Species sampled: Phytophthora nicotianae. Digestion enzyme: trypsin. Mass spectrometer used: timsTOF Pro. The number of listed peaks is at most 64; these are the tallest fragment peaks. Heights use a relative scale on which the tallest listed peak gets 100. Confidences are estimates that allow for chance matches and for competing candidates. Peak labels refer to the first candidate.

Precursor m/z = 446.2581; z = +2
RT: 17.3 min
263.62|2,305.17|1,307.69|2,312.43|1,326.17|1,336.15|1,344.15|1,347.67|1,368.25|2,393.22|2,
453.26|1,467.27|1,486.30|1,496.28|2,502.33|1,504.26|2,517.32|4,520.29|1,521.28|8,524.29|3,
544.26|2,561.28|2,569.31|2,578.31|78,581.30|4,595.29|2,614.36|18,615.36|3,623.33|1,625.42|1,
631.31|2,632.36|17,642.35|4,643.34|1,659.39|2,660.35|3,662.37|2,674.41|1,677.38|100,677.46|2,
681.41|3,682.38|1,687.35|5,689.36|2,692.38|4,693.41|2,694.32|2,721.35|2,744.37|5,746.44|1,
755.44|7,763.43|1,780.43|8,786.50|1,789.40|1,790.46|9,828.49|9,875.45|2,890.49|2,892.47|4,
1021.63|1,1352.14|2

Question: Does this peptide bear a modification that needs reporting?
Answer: No reportable modification.

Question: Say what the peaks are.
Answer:
mz,ion
677.38,y6
578.31,y5
790.46,y7
521.28,y4
660.35,y6-NH3
393.22,y3
561.28,y5-NH3
504.26,y4-NH3

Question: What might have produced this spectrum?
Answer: {"TLVGQAFR": 0.99}